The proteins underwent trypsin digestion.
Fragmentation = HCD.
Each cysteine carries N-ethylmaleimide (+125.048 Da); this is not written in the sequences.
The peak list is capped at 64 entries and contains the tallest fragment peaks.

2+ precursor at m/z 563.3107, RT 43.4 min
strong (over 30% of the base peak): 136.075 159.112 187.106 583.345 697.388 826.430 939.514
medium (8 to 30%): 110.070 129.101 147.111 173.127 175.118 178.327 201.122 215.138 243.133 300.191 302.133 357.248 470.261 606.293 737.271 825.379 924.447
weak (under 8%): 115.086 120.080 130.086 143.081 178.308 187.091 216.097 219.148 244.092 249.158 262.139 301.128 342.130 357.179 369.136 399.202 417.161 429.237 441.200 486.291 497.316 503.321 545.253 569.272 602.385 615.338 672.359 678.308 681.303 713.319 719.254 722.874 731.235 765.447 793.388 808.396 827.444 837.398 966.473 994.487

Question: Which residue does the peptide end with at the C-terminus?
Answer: Lysine [K].

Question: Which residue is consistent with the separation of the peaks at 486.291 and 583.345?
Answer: The gap is 97.054, which matches proline (P), residue mass 97.053.

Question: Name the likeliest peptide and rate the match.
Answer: SVLENPEPIK
Assignment confidence: confident, 99%

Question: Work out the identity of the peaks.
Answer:
129.10 y1-H2O
130.09 y1-NH3
147.11 y1
159.11 a2
187.11 b2
215.14 internal-LE-CO
216.10 internal-EN-CO
243.13 internal-LE
244.09 internal-EN
300.19 b3
357.18 internal-LEN
357.25 y3
429.24 b4
470.26 y8^2
486.29 y4
583.35 y5
697.39 y6
826.43 y7
939.51 y8

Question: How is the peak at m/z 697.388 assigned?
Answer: The peak at m/z 697.388 is the ion y6, which here means the last 6 residues (NPEPIK), charge 1+.

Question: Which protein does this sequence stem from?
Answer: Cytoplasmic protein (AAT19DRAFT_16726, A0A2T0A457, Rhodotorula toruloides), residues 271 to 280 (other genes whose proteins hold it: 2).